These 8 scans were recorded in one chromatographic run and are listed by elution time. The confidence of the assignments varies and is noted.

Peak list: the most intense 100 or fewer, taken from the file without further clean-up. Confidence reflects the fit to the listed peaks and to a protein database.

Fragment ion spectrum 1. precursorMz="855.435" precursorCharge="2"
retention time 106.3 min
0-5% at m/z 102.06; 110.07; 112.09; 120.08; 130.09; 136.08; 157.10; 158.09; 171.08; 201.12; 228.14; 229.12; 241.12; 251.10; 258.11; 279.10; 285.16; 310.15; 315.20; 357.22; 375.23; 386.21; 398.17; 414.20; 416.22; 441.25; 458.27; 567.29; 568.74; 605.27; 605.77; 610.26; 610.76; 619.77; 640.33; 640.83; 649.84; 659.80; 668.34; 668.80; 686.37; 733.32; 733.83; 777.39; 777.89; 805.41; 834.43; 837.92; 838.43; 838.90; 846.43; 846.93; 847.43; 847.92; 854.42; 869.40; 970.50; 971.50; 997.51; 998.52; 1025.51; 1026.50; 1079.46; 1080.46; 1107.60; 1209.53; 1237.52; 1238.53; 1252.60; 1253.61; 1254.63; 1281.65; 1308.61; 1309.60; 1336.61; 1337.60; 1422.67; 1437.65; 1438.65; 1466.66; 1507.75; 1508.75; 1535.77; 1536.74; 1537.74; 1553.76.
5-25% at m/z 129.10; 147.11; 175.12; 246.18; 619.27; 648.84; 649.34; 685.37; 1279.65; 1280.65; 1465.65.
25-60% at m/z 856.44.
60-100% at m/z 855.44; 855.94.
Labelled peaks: E immonium = 102.06; R-NH3 immonium = 112.09; a_2 = 129.10; b_2 = 157.10; y_1-NH3 = 158.09; internal-P[+15.9949]G = 171.08; y_1 = 175.12; b_3 = 228.14; internal-AGE = 258.11; b_4 = 285.16; a_5 = 386.21; b_5 = 414.20; y_4-NH3 = 441.25; y_4 = 458.27; y_13-NH3++ = 640.33; y_13-NH3++ M+1 = 640.83; y_13++ = 648.84; y_13++ M+1 = 649.34; y_13++ M+2 = 649.84; y_7-NH3 = 668.34; y_7 = 685.37; y_7 M+1 = 686.37; y_16++ = 777.39; y_16++ M+1 = 777.89; precursor-H2O++ = 846.43; precursor-NH3++ = 846.93; precursor-NH3++ M+1 = 847.43; precursor++ = 855.44; precursor++ M+1 = 855.94; precursor++ M+2 = 856.44; y_10 = 970.50; y_10 M+1 = 971.50; a_11 = 997.51; b_11 = 1025.51; b_11 M+1 = 1026.50; b_14 = 1252.60; b_14 M+1 = 1253.61; y_13-NH3 = 1279.65; y_13-NH3 M+1 = 1280.65; y_13-NH3 M+2 = 1281.65; b_16 = 1422.67; y_16-NH3 = 1536.74; y_16-NH3 M+1 = 1537.74
Interpretation: GVAGEP[+15.9949]GRDGLP[+15.9949]GGP[+15.9949]GLR
Estimated confidence: more likely than not, 75%

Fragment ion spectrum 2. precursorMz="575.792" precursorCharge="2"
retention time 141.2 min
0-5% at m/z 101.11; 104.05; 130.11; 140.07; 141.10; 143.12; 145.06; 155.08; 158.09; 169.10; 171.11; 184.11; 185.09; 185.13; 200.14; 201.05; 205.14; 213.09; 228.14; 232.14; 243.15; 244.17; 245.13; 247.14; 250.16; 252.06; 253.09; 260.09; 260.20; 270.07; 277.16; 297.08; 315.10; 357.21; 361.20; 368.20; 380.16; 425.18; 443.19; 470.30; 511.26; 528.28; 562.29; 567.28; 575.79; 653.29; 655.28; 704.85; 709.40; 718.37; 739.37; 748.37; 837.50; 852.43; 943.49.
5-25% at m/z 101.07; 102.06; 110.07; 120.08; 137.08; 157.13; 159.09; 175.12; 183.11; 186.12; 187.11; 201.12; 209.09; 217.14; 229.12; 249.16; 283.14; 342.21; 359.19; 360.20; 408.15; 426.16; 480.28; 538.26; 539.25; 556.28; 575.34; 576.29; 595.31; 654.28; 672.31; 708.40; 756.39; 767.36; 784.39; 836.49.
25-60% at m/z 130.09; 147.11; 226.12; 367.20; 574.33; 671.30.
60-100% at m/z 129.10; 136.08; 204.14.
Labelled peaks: K immonium = 101.11; y_1-H2O = 129.10; y_1-NH3 = 130.09; y_1-H2O M+1 = 130.11; Y immonium = 136.08; Y immonium M+1 = 137.08; y_1 = 147.11; y_2-H2O = 186.12; y_2-NH3 = 187.11; b_2 = 201.05; internal-LD-CO = 201.12; y_2 = 204.14; y_2 M+1 = 205.14; internal-LD = 229.12; internal-NK = 243.15; internal-LY-CO = 249.16; internal-LY-CO M+1 = 250.16; internal-LY = 277.16; b_3-H2O = 297.08; b_3 = 315.10; internal-LDL = 342.21; internal-KLD = 357.21; y_3 = 367.20; y_3 M+1 = 368.20; b_4-H2O = 425.18; b_4-NH3 = 426.16; b_4 = 443.19; internal-KLDL = 470.30; y_4 = 480.28; a_5 = 528.28; b_5-H2O = 538.26; b_5-NH3 = 539.25; b_5 = 556.28; precursor-NH3++ = 567.28; precursor++ = 575.79; y_5 = 595.31; b_6-H2O = 653.29; b_6-NH3 = 654.28; b_6-NH3 M+1 = 655.28; b_6 = 671.30; b_6 M+1 = 672.31; y_6 = 708.40; y_6 M+1 = 709.40; a_7 = 756.39; b_7-NH3 = 767.36; b_7 = 784.39; y_7 = 836.49; y_7 M+1 = 837.50
Interpretation: [+27.9949]-DGNKLDLYGK
Estimated confidence: more likely than not, 75%
Other candidates: [+27.9949]-DGNKLDIYGK (less likely, 10%)
The I/L forms fit the peaks equally well.

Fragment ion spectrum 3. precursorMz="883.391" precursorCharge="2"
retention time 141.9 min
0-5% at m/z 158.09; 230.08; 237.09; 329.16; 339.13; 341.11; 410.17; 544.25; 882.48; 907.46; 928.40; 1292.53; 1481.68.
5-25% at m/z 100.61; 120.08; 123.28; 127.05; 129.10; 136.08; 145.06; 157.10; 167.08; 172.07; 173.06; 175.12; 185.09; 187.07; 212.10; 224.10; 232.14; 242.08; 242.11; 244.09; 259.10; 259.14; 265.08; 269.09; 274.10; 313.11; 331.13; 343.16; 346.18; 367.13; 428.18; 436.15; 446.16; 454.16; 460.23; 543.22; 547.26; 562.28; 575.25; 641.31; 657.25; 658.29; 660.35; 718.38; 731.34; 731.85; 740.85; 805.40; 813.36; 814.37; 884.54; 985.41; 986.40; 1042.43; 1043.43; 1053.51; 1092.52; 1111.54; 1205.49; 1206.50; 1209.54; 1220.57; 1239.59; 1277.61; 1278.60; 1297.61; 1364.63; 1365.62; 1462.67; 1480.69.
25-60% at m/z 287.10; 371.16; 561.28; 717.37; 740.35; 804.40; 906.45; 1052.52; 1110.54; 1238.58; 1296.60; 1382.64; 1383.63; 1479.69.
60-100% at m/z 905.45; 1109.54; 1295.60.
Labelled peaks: F immonium = 120.08; internal-GV-CO = 129.10; a_2 = 145.06; internal-GV = 157.10; y_1-NH3 = 158.09; internal-PS-H2O = 167.08; internal-GN = 172.07; b_2 = 173.06; y_1 = 175.12; internal-PS = 185.09; internal-GE = 187.07; internal-NP = 212.10; internal-PSG-H2O = 224.10; y_2 = 232.14; internal-PSG = 242.11; internal-GEG = 244.09; a_3 = 259.10; b_3-H2O = 269.09; internal-SGE = 274.10; b_3 = 287.10; y_3-NH3 = 329.16; internal-SGEG = 331.13; y_3 = 346.18; b_4-NH3 = 367.13; internal-PSGE = 371.16; internal-PSGEG = 428.18; b_5-NH3 = 454.16; y_4 = 460.23; y_5-NH3 = 544.25; y_5 = 561.28; y_5 M+1 = 562.28; internal-PSGEGF = 575.25; b_7 = 657.25; y_6 = 660.35; y_7 = 717.37; y_7 M+1 = 718.38; y_15-H2O++ = 731.34; y_15-H2O++ M+1 = 731.85; y_15++ = 740.35; y_15++ M+1 = 740.85; y_8 = 804.40; y_8 M+1 = 805.40; y_9 = 905.45; y_9 M+1 = 906.45; y_10 = 1052.52; y_10 M+1 = 1053.51; y_11-NH3 = 1092.52; y_11 = 1109.54; y_11 M+1 = 1110.54; y_11 M+2 = 1111.54; y_12-H2O = 1220.57; y_12 = 1238.58; y_12 M+1 = 1239.59; y_13 = 1295.60; y_13 M+1 = 1296.60; y_13 M+2 = 1297.61; y_14-H2O = 1364.63; y_14-NH3 = 1365.62; y_14 = 1382.64; y_14 M+1 = 1383.63; y_15-NH3 = 1462.67; y_15 = 1479.69; y_15 M+1 = 1480.69
Interpretation: N[+0.9840]GNPSGEGFTSGVTNNGR
Estimated confidence: about even, 55%
Other candidates: NGN[+0.9840]PSGEGFTSGVTNNGR (less likely, 35%)
The doubt is over which residue is modified.

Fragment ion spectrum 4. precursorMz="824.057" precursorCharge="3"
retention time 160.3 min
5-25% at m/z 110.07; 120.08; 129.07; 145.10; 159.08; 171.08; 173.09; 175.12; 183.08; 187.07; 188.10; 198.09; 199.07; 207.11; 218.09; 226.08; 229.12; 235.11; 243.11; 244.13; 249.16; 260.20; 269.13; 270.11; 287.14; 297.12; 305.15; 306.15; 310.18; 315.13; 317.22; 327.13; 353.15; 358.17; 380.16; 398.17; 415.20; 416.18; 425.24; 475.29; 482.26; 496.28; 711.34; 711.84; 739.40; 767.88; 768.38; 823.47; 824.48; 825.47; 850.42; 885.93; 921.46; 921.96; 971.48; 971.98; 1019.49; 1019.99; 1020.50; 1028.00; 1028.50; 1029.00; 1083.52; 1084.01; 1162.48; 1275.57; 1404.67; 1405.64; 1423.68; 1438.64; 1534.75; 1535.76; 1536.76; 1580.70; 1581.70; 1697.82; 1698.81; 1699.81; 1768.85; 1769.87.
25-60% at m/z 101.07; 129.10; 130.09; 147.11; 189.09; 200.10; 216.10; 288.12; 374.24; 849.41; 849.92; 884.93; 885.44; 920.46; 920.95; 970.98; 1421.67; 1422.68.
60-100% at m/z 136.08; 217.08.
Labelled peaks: Q immonium = 101.07; y_1-H2O = 129.10; y_1-NH3 = 130.09; Y immonium = 136.08; internal-TA-CO = 145.10; y_1 = 147.11; internal-TG = 159.08; internal-TA = 173.09; internal-DA = 187.07; internal-NT-CO = 188.10; a_2 = 189.09; internal-NT-H2O = 198.09; b_2-H2O = 199.07; internal-AQ = 200.10; internal-AY-CO = 207.11; internal-NT = 216.10; b_2 = 217.08; b_2 M+1 = 218.09; internal-AY = 235.11; internal-QN = 243.11; internal-TAA = 244.13; y_2 = 260.20; internal-NTA-H2O = 269.13; b_3-H2O = 270.11; internal-NTA = 287.14; b_3 = 288.12; internal-AAY = 306.15; internal-DAQ = 315.13; y_3 = 317.22; internal-NTAA = 358.17; y_4 = 374.24; b_4-H2O = 398.17; internal-AQNT = 415.20; b_4 = 416.18; y_5 = 475.29; y_14++ = 711.34; y_14++ M+1 = 711.84; y_7 = 739.40; y_15++ = 767.88; y_15++ M+1 = 768.38; y_16++ = 849.41; y_16++ M+1 = 849.92; y_16++ M+2 = 850.42; y_17++ = 884.93; y_17++ M+1 = 885.44; y_17++ M+2 = 885.93; y_18++ = 920.46; y_18++ M+1 = 920.95; y_18++ M+2 = 921.46; y_18++ M+3 = 921.96; y_19++ = 970.98; y_19++ M+1 = 971.48; y_19++ M+2 = 971.98; y_20-NH3++ = 1019.49; y_20-NH3++ M+1 = 1019.99; y_20-NH3++ M+2 = 1020.50; y_20++ = 1028.00; y_20++ M+1 = 1028.50; y_20++ M+2 = 1029.00; y_21-NH3++ = 1083.52; y_14 = 1421.67; y_14 M+1 = 1422.68; y_14 M+2 = 1423.68; y_15 = 1534.75; y_15 M+1 = 1535.76; y_15 M+2 = 1536.76; y_16 = 1697.82; y_16 M+1 = 1698.81; y_16 M+2 = 1699.81; y_17 = 1768.85; y_17 M+1 = 1769.87
Interpretation: TDAQNTAAYIGN[-17.0265]GDRAETYTGGLK
Estimated confidence: more likely than not, 65%

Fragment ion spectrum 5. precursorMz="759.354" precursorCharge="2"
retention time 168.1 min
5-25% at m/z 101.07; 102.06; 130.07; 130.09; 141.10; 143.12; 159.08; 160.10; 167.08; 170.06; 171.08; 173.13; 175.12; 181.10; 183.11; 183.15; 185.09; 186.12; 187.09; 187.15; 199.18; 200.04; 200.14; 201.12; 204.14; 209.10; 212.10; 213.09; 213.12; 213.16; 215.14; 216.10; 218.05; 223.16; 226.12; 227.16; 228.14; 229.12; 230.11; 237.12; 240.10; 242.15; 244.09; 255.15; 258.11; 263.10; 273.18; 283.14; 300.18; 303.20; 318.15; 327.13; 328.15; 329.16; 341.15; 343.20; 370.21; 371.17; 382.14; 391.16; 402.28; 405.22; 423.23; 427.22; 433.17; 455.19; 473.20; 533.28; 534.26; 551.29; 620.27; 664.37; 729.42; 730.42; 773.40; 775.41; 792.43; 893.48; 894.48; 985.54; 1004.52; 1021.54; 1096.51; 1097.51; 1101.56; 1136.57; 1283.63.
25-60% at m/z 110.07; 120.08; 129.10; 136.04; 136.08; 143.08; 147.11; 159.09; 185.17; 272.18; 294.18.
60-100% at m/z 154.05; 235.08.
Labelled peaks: Q immonium = 101.07; E immonium = 102.06; F immonium = 120.08; y_1-H2O = 129.10; y_1-NH3 = 130.09; y_1 = 147.11; b_2-CH4SO = 171.08; b_2 = 235.08; y_2 = 294.18; b_3-CH4SO = 318.15; internal-TQI = 343.20; internal-QIQ = 370.21; b_3 = 382.14; internal-FDQ = 391.16; y_3-H2O = 405.22; y_3 = 423.23; b_4-CH4SO = 433.17; internal-DQTQ = 473.20; y_4-H2O = 533.28; y_4-NH3 = 534.26; y_4 = 551.29; y_5 = 664.37; y_6-NH3 = 775.41; y_6 = 792.43; y_7 = 893.48; y_7 M+1 = 894.48; y_8-NH3 = 1004.52; y_8 = 1021.54; y_9 = 1136.57; y_10 = 1283.63
Interpretation: SM[+15.9949]FDQTQIQEFK
Estimated confidence: almost certain, 99%
PTMs: oxidation on M2
Elemental formula: C66H100N16O23S
Monoisotopic mass: 1516.6868 Da
Share of listed intensity explained: 35%
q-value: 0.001

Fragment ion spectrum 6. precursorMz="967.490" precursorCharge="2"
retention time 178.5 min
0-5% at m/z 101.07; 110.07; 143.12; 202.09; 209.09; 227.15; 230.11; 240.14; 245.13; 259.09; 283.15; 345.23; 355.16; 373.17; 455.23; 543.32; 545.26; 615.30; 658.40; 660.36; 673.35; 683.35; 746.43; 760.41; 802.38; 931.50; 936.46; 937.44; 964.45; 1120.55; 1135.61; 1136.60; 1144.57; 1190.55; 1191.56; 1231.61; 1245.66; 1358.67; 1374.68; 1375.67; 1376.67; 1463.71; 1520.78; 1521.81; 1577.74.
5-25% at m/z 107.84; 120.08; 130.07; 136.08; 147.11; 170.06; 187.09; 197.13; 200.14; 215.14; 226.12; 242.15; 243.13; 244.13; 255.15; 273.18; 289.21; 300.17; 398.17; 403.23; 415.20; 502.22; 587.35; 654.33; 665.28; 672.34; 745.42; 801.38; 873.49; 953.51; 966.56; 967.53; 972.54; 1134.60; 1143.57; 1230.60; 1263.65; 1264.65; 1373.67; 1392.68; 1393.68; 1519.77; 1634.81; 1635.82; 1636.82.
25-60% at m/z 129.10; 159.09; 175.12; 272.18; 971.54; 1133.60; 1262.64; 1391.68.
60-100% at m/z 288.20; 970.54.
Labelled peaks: Q immonium = 101.07; Y immonium = 136.08; W immonium = 159.09; y_1 = 175.12; internal-PQ = 226.12; internal-SAA = 230.11; internal-DK = 244.13; internal-DK M+1 = 245.13; internal-EE = 259.09; a_2 = 272.18; a_2 M+1 = 273.18; y_2 = 288.20; y_2 M+1 = 289.21; b_2 = 300.17; internal-DKE-H2O = 355.16; internal-DKE = 373.17; y_3 = 403.23; b_3 = 415.20; internal-PQSAA = 455.23; internal-DKEE = 502.22; y_5 = 587.35; b_5-H2O = 654.33; y_6 = 658.40; b_5 = 672.34; b_5 M+1 = 673.35; y_7 = 745.42; y_7 M+1 = 746.43; b_6 = 801.38; b_6 M+1 = 802.38; y_8 = 873.49; y_9-NH3 = 953.51; b_7 = 964.45; y_9 = 970.54; y_9 M+1 = 971.54; y_9 M+2 = 972.54; y_10 = 1133.60; y_10 M+1 = 1134.60; y_10 M+2 = 1135.61; y_10 M+3 = 1136.60; y_11 = 1262.64; y_11 M+1 = 1263.65; y_11 M+2 = 1264.65; y_12-H2O = 1373.67; y_12-H2O M+1 = 1374.68; y_12 = 1391.68; y_12 M+1 = 1392.68; y_12 M+2 = 1393.68; y_13 = 1519.77; y_14 = 1634.81; y_14 M+1 = 1635.82; y_14 M+2 = 1636.82
Interpretation: WIDKEEYPQSAAIDLR
Estimated confidence: almost certain, 99%
PTMs: none
Elemental formula: C87H132N22O28
Monoisotopic mass: 1932.9581 Da
Share of listed intensity explained: 72%
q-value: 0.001

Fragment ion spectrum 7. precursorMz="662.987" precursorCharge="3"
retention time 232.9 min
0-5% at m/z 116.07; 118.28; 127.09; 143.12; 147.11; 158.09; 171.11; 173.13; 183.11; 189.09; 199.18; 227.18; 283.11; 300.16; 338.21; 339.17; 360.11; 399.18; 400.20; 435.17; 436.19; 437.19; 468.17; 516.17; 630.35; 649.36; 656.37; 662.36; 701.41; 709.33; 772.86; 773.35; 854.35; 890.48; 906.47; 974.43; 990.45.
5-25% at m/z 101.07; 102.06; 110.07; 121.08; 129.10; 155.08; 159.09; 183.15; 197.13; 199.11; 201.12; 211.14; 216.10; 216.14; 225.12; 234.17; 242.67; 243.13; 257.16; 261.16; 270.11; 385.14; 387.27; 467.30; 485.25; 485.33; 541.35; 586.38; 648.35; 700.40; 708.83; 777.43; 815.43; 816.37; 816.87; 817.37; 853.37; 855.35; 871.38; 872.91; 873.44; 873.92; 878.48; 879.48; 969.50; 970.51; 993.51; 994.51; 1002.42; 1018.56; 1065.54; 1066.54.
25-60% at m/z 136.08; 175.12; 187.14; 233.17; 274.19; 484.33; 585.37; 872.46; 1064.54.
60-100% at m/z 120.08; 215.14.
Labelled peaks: Q immonium = 101.07; a_1 = 102.06; F immonium = 120.08; F immonium M+1 = 121.08; internal-PG-CO = 127.09; Y immonium = 136.08; internal-PG = 155.08; y_1-NH3 = 158.09; internal-TP-CO = 171.11; internal-LS-CO = 173.13; y_1 = 175.12; internal-LS-H2O = 183.11; internal-PI-CO = 183.15; internal-TP = 199.11; internal-LL-CO = 199.18; internal-LS = 201.12; internal-PI = 211.14; a_2 = 215.14; internal-SQ = 216.10; a_2 M+1 = 216.14; b_2-H2O = 225.12; internal-LL = 227.18; y_4++ = 242.67; b_2 = 243.13; y_2-NH3 = 257.16; internal-PGD = 270.11; y_2 = 274.19; b_3-H2O = 338.21; internal-PGDD = 385.14; y_3 = 387.27; y_4-NH3 = 467.30; y_4 = 484.33; y_9++ = 485.25; y_4 M+1 = 485.33; internal-SQYD[+21.9819] = 516.17; y_5 = 585.37; y_5 M+1 = 586.38; y_6 = 700.40; y_6 M+1 = 701.41; y_12++ = 708.83; y_12++ M+1 = 709.33; y_13++ = 772.86; y_13++ M+1 = 773.35; y_7 = 815.43; y_14++ = 816.37; y_14++ M+1 = 816.87; y_14++ M+2 = 817.37; b_7-H2O = 853.37; b_7-NH3 = 854.35; b_7 = 871.38; y_8 = 872.46; y_15++ = 872.91; y_9 = 969.50; y_9 M+1 = 970.51
Interpretation: ELLSQYDFPGDDTPIVR and a sodium ion in place of a proton (+21.982 Da), position not fixed by the fragments
Estimated confidence: highly likely, 90%

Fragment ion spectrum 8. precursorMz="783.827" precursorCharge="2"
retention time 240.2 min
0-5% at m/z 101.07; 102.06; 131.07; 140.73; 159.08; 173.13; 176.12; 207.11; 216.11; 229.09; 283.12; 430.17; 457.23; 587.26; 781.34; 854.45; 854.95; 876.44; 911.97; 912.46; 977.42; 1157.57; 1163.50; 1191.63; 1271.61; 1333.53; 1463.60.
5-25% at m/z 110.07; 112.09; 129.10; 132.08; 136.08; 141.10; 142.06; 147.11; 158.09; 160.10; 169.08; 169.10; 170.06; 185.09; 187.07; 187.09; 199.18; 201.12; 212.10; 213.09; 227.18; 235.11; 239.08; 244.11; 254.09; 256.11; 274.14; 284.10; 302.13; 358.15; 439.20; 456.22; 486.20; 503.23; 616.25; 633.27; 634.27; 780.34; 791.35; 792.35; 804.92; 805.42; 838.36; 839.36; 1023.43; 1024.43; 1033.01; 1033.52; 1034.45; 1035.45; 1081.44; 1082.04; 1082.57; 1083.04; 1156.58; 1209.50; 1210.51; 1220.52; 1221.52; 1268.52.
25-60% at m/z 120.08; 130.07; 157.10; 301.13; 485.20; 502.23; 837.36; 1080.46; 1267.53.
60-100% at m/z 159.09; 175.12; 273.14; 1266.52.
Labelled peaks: E immonium = 102.06; R-NH3 immonium = 112.09; F immonium = 120.08; y_1-NH3 = 158.09; internal-GE-CO = 159.08; W immonium = 159.09; W immonium M+1 = 160.10; y_1 = 175.12; y_1 M+1 = 176.12; internal-PS[+27.9949]-CO = 185.09; internal-GE = 187.07; internal-PS[+27.9949] = 213.09; internal-WG-CO = 216.11; internal-WG = 244.11; a_2 = 273.14; a_2 M+1 = 274.14; b_2-H2O = 283.12; b_2-NH3 = 284.10; b_2 = 301.13; b_2 M+1 = 302.13; b_3 = 358.15; internal-WGEG = 430.17; y_4-NH3 = 485.20; y_4-NH3 M+1 = 486.20; y_4 = 502.23; y_4 M+1 = 503.23; y_5-NH3 = 616.25; y_5 = 633.27; y_5 M+1 = 634.27; y_6 = 780.34; y_6 M+1 = 781.34; y_7 = 837.36; y_7 M+1 = 838.36; y_7 M+2 = 839.36; y_9 = 1080.46; y_10 = 1209.50; y_10 M+1 = 1210.51; y_11 = 1266.52; y_11 M+1 = 1267.53; y_11 M+2 = 1268.52
Interpretation: NWGEGWGFMPS[+27.9949]DR
Estimated confidence: highly likely, 85%
PTMs: formylation on S11
Elemental formula: C70H91N19O21S
Monoisotopic mass: 1565.6358 Da
Share of listed intensity explained: 59%
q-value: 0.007

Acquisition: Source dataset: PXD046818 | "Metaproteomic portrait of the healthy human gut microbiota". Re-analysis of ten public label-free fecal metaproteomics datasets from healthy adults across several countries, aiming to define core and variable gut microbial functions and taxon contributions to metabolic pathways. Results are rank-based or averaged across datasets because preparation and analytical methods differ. Fecal samples from existing datasets; LC-MS/MS data-dependent label-free acquisition on Orbitrap instruments, no subcellular or offline peptide fractionation; preparation per original studies. Digestion enzyme: trypsin. Measured on orbitrap (HCD).